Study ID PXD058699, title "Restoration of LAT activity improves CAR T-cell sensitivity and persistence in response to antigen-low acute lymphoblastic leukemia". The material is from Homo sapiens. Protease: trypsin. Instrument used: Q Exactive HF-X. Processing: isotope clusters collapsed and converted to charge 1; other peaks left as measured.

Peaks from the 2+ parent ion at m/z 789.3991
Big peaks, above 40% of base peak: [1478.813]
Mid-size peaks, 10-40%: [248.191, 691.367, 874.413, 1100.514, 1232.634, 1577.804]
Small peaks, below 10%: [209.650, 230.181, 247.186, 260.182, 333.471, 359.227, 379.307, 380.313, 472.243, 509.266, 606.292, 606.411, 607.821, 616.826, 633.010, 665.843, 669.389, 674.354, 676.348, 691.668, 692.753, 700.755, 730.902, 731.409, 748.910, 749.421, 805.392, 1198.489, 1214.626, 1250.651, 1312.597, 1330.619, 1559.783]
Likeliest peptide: R(+6)PETWES(ph)PEK(+4)PK(+4) 0.99
Modified residues: a heavy SILAC label on R1, phosphorylation on S7, a SILAC label on K10 and a SILAC label on K12 | Molecular formula: C60[13C]6H95[2H]8N18O24P | Theoretical neutral mass: 1576.7834 Da | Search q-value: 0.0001 | Protein: Zinc finger protein 318 (ZNF318, Q5VUA4) | Organism: Homo sapiens | Precursor neutral mass: 1576.784 Da | Order not fixed by the main ion series: R1-P2, E3-W5, P8-E9, P11-K12
Marked peaks: 1577.804 parent, 1232.634 b10-H3PO4, 248.191 y2, 874.413 b7-H3PO4, 1100.514 b9-H3PO4, 230.181 y2-H2O, 260.182 b2, 606.411 y5, 616.826 b10-H3PO4^2, 1198.489 b9, 1330.619 b10, 805.392 b6, 359.227 PEK(+4) internal, 380.313 y3, 1312.597 b10-H2O, 676.348 b5